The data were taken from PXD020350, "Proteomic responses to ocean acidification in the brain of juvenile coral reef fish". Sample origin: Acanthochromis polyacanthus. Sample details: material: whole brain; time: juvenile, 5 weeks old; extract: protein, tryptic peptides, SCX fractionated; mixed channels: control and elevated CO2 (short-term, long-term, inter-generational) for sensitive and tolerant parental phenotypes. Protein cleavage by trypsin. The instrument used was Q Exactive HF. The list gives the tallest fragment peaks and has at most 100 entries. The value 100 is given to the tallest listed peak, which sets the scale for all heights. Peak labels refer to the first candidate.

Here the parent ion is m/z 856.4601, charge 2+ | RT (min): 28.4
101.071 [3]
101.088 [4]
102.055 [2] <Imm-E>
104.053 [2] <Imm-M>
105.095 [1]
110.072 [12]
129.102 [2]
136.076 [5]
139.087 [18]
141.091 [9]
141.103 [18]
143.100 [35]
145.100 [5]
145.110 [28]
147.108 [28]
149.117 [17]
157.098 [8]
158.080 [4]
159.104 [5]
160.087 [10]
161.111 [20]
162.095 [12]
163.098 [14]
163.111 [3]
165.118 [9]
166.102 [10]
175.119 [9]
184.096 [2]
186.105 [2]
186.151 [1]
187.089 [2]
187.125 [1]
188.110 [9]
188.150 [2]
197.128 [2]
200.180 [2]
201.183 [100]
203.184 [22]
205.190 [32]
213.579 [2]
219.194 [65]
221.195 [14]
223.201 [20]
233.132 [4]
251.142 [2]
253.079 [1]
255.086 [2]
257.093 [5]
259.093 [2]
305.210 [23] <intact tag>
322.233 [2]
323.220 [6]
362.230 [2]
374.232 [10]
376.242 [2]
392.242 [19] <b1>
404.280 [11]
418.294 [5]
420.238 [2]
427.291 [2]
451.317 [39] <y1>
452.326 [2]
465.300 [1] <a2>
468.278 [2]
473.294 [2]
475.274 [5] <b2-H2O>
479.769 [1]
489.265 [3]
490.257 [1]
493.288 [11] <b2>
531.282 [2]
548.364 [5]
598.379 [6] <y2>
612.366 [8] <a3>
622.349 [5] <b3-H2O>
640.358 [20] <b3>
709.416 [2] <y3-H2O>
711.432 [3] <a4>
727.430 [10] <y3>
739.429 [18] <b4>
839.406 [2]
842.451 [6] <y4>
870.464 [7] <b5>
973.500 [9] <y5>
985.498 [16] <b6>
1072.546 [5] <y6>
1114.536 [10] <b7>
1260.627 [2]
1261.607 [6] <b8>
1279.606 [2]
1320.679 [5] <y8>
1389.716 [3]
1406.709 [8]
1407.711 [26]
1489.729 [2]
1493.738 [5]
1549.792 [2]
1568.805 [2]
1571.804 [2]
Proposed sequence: [+304.2054]-STFVMDEFK[+304.2054] - 99%
PTMs: an iTRAQ 8-plex tag on the N-terminus and an iTRAQ 8-plex tag on K9
Elemental formula: C64[13C]14H122N16[15N]2O22S
Precursor mass error: -3.3 ppm
Explained intensity: 26%
Backbone bonds with an ion: 8 of 8
Source protein: Eukaryotic translation elongation factor 1 gamma (A0A3Q1EUH8)
Protein's organism: Acanthochromis polyacanthus